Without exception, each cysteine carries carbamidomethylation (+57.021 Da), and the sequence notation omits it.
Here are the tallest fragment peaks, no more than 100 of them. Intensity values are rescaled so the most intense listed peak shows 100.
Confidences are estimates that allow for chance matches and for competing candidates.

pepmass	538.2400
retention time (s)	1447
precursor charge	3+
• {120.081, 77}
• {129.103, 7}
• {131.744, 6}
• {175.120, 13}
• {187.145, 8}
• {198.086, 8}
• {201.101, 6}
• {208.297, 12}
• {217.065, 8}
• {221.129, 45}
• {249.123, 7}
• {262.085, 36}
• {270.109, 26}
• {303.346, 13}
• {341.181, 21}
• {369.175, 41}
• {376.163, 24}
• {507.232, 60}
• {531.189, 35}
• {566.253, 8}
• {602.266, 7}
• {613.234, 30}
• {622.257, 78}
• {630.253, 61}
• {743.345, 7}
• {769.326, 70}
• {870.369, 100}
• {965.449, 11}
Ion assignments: 175.120 y1 +R | 507.232 y3 +NW[Dioxidation] | 622.257 y4 +D | 769.326 y5 +F | 870.369 y6 +T | 262.085 b2 +M[Oxidation]N | 531.189 b5 +PGD | 630.253 b6 +V | 743.345 b7 +I | 376.163 y2-NH3 | 965.449 y7-H2O | 198.086 b2-CH4SO | 566.253 b6-CH4SO | 613.234 b6-NH3 | 221.129 internal TF-CO | 249.123 internal TF | 270.109 internal PGD | 369.175 internal PGDV | 120.081 imm F
Proposed sequence: M[Oxidation]NPGDVITFDNW[Dioxidation]R - high
Theoretical neutral mass: 1611.6988 Da
Bonds covered: 8 of 12
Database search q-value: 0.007
Precursor neutral mass: 1611.698 Da

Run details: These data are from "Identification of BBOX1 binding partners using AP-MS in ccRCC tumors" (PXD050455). Sample organism: Homo sapiens. Digestion of the proteins employed trypsin. The measurements used Q Exactive HF as the mass spectrometer and HCD for fragmentation.